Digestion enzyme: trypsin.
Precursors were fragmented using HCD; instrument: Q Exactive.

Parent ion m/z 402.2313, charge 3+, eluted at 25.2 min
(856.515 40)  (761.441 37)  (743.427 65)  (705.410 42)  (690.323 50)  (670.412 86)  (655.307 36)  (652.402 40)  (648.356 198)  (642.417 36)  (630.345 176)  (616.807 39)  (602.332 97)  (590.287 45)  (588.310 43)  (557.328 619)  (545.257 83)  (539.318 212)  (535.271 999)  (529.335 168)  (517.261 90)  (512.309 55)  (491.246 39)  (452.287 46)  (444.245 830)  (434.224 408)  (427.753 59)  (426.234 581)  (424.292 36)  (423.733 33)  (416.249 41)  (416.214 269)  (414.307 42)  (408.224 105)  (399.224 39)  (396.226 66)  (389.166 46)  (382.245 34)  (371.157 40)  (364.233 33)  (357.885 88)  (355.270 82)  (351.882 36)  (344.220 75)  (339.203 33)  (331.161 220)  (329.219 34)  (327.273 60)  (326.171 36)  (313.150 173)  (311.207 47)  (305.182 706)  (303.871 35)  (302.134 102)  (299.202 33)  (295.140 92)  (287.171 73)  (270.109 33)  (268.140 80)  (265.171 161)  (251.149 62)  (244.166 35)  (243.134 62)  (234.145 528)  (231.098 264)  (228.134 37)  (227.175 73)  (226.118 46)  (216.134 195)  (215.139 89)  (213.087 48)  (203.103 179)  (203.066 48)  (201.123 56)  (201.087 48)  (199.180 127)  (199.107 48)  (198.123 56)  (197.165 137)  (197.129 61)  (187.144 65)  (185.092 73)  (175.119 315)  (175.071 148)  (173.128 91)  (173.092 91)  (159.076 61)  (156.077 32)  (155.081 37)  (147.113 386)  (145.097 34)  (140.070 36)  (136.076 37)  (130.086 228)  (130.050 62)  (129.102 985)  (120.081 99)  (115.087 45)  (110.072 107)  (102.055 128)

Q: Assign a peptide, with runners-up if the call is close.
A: DSKLILTEASK
Reliability: almost certain, 99%

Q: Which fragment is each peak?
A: 102.055 imm. E, 129.102 y1-H2O, 130.086 y1-NH3, 147.113 y1, 159.076 int AS, 173.092 int EA-CO, 175.071 a2, 187.144 int LT-CO, 197.129 int LT-H2O, 199.180 int LI-CO, 201.087 int EA, 203.066 b2, 203.103 int TE-CO, 213.087 int TE-H2O, 215.139 int LT, 216.134 y2-H2O, 227.175 int LI, 231.098 int TE, 234.145 y2, 268.140 y5²⁺, 287.171 y3-H2O, 302.134 int TEA, 305.182 y3, 311.207 int SKL-H2O, 313.150 b3-H2O, 329.219 int SKL, 331.161 b3, 355.270 int KLI, 389.166 int TEAS, 396.226 prec-H2O³⁺, 416.214 y4-H2O, 416.249 a4, 426.234 b4-H2O, 434.224 y4, 444.245 b4, 517.261 y5-H2O, 529.335 a5, 535.271 y5, 539.318 b5-H2O, 557.328 b5, 630.345 y6-H2O, 642.417 a6, 648.356 y6, 652.402 b6-H2O, 670.412 b6, 743.427 y7-H2O, 761.441 y7, 856.515 y8-H2O

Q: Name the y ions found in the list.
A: y1, y2, y3, y4, y5, y6 and y7.

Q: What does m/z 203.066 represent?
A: For m/z 203.066, the assignment is b2: the first 2 residues (DS), charge 1+.

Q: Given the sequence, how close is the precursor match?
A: The error is +0.8 ppm, given a calculated m/z of 402.2310.

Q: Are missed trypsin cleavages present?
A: 1 left uncut: after K3.